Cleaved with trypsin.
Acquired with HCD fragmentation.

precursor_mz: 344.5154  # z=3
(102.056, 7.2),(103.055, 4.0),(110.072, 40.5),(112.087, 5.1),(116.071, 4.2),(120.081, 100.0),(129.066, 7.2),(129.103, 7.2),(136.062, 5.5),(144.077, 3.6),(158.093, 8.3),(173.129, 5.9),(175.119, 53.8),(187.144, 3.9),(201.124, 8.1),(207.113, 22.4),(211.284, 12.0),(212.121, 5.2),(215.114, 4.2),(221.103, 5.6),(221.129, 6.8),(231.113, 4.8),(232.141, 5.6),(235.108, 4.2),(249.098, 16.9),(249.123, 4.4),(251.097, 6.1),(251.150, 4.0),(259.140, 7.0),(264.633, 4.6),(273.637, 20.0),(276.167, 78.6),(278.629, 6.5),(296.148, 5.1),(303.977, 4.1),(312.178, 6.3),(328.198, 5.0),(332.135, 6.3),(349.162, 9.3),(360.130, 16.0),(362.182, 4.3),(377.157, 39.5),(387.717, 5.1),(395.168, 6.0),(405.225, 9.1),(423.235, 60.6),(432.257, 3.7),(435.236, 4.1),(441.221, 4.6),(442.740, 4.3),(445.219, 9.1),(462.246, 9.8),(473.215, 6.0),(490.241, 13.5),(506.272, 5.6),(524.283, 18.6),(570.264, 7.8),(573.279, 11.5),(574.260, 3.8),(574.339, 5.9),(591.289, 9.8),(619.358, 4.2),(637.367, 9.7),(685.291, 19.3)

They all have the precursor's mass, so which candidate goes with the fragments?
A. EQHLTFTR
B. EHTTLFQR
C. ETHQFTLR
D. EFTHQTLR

Best fit: A

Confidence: high, 99%
Fragment annotation:
102.056: a1
110.072: imm(H)
112.087: imm(R-NH3)
120.081: imm(F)
158.093: y1-NH3
175.119: y1
212.121: y3^2+
221.129: TF-CO internal
231.113: TF-H2O internal
249.123: TF internal
251.150: HL internal
259.140: y2-NH3
276.167: y2
296.148: b5-H2O^2+
377.157: b3-H2O
387.717: y6^2+
395.168: b3
405.225: y3-H2O
423.235: y3
442.740: y7-H2O^2+
490.241: b4-H2O
506.272: y4-H2O
524.283: y4
591.289: b5-H2O
619.358: y5-H2O
637.367: y5